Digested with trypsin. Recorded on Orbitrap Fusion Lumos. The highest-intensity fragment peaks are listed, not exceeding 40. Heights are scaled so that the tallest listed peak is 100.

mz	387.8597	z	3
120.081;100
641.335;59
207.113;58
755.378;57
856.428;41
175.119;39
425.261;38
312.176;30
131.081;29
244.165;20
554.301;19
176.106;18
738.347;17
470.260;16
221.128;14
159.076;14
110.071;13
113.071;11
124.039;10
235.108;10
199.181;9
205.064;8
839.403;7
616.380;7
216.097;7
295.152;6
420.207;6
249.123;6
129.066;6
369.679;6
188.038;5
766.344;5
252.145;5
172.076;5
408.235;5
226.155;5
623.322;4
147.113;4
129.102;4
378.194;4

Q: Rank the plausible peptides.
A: ASFTNSELHR - firm

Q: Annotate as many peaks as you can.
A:
175.12	y1 +R
312.18	y2 +H
425.26	y3 +L
554.30	y4 +E
641.34	y5 +S
755.38	y6 +N
378.19	y6^2+
856.43	y7 +T
159.08	b2 +AS
295.15	y2-NH3
408.24	y3-NH3
623.32	y5-H2O
738.35	y6-NH3
369.68	y6-NH3^2+
839.40	y7-NH3
420.21	y7-NH3^2+
131.08	a2
207.11	internal SF-CO
216.10	internal TN
221.13	internal FT-CO
235.11	internal SF
249.12	internal FT
110.07	imm(H)
120.08	imm(F)